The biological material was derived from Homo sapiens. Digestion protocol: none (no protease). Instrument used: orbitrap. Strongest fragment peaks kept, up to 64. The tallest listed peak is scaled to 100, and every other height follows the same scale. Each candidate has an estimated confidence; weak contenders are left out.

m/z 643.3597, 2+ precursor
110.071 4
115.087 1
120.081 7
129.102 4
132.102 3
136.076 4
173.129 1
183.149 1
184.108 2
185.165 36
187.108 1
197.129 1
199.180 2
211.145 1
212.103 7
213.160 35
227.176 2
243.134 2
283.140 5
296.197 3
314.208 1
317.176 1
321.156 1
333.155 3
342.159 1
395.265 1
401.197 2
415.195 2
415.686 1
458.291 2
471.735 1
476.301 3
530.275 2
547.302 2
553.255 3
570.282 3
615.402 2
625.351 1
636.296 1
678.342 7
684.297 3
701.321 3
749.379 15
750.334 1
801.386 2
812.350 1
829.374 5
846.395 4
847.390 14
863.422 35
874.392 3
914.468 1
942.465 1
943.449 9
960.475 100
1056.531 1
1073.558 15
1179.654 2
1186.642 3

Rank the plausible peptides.
VLLPNAMRMQL
Estimated confidence: 0.99
Alternative assignments: none

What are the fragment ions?
y1	132.102
y4	547.302
y5	678.342
y6	749.379
y7	863.422
y8	960.475
y9	1073.558
y10	1186.642
b2	213.160
y2-NH3	243.134
y4-NH3	530.275
y7-NH3	846.395
y8-NH3	943.449
y9-NH3	1056.531
a2	185.165
internal LP-CO	183.149
internal PN-CO	184.108
internal LL-CO	199.180
internal LP	211.145
internal PN	212.103
internal LL	227.176
internal PNA	283.140
internal PNAMR	570.282
internal PNAMRM	701.321